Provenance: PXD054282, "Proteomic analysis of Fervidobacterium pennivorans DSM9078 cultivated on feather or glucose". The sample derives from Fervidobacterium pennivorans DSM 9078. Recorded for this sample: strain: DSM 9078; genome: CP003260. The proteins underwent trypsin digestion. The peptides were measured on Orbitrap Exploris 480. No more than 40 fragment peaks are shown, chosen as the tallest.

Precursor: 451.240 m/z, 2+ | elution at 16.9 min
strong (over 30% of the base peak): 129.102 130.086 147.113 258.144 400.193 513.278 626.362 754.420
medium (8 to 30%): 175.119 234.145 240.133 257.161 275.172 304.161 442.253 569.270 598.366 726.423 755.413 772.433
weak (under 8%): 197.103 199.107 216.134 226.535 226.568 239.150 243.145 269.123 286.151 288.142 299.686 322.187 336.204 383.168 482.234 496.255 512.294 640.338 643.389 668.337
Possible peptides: {"(pyro)-QRVDSVSK": 0.99}
Formula: C37H64N12O14
Theoretical neutral mass: 900.4665 Da
Share of listed intensity explained: 29%
Bonds covered: 4 of 7
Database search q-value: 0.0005
Organism: Fervidobacterium pennivorans
Observed mass: 900.465 Da
Order taken from the database: Q1-D4
Peaks accounted for:
* 147.113 = y1
* 234.145 = y2
* 482.234 = b4
* 569.270 = b5
* 668.337 = b6
* 129.102 = y1-H2O
* 130.086 = y1-NH3
* 216.134 = y2-H2O
* 772.433 = y7-H2O
* 640.338 = a6
Further peaks fit a co-eluting peptide: GRADIIQK/2 at m/z 450.77, with y2 275.172, b4 400.193, b5 513.278, b6 626.362, b7 754.420